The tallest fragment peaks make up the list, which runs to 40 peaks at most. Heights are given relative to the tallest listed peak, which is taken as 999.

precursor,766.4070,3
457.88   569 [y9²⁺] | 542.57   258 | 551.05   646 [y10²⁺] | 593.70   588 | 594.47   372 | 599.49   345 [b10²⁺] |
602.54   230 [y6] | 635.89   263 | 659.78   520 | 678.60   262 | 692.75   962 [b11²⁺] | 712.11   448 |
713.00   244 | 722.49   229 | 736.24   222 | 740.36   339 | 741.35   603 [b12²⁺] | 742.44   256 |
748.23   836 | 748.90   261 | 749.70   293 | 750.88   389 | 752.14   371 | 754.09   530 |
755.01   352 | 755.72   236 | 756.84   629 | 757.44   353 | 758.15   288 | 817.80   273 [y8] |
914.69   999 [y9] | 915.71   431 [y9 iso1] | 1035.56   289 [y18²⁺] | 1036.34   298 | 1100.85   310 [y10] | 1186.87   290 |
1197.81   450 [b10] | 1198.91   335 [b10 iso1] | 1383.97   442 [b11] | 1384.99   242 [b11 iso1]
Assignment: INDDYRPPLIWPSQGTVAVR 90%
Theoretical neutral mass: 2296.1964 Da
Intensity explained: 44%
Backbone bonds with an ion: 5 of 19
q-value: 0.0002
Taxon: Selaginella moellendorffii
Neutral mass: 2296.199 Da
Residues the ladder does not order: I1-N2, D3-I10, S13-Q14, G15-R20

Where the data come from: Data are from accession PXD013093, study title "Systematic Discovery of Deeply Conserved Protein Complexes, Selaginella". The sample under study is from Selaginella moellendorffii. The sample: run type: fraction series; material: green tissue; extract: native protein extract, size exclusion chromatography; fraction: SEC fraction 06. The proteins underwent trypsin digestion. Acquisition was done on Orbitrap Fusion Lumos. Fragment masses are of low resolution, good to about 0.5 m/z.